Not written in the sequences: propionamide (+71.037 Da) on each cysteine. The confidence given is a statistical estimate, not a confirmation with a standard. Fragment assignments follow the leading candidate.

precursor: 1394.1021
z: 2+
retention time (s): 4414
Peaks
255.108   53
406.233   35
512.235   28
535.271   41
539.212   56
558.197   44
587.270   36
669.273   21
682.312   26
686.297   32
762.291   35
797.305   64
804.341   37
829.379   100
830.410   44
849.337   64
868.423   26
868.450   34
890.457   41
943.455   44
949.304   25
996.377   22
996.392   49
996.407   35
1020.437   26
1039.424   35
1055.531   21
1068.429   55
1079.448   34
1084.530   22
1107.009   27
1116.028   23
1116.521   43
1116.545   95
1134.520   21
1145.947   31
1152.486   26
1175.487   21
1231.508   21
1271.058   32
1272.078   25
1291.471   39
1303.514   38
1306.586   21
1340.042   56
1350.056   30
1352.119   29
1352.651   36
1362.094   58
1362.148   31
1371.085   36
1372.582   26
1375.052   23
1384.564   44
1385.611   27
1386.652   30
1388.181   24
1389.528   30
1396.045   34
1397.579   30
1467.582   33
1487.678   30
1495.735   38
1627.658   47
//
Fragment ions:
  406.23 y_4
  535.27 y_5
  539.21 b_4
  682.31 y_6
  797.31 b_6
  804.34 b_7-CH4SO
  829.38 y_7
  996.39 b_8
  1055.53 y_9
  1271.06 y_22++
  1385.61 p-NH3++
Sequence: M[Oxidation]VEYEEAQAYADDNSLLFM[Oxidation]ETSAK
Certainty: very likely, 90%
Calculated mass: 2786.1939 Da | Precursor error: -1.5 ppm | Share of listed intensity explained: 21% | Cleavages seen: 9 of 23 | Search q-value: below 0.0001 | Protein match: Ras-related protein Rab-5B (RAB5B, P61020) | Position in protein: 142-165 | Neutral mass: 2786.190 Da | Order not shown by the fragments: M1-V2, E3-Y4, A7-Q8, A9-S15, T21-K24

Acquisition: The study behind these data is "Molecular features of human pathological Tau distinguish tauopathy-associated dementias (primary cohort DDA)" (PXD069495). organism=Homo sapiens. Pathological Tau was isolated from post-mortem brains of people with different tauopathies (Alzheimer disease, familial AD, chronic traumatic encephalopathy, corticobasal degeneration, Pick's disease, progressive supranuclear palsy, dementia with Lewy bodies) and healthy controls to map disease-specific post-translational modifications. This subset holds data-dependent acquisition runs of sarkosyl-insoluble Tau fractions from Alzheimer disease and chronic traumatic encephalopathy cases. Peptides were generated by digestion with trypsin. Tandem mass spectra were obtained on timsTOF Pro.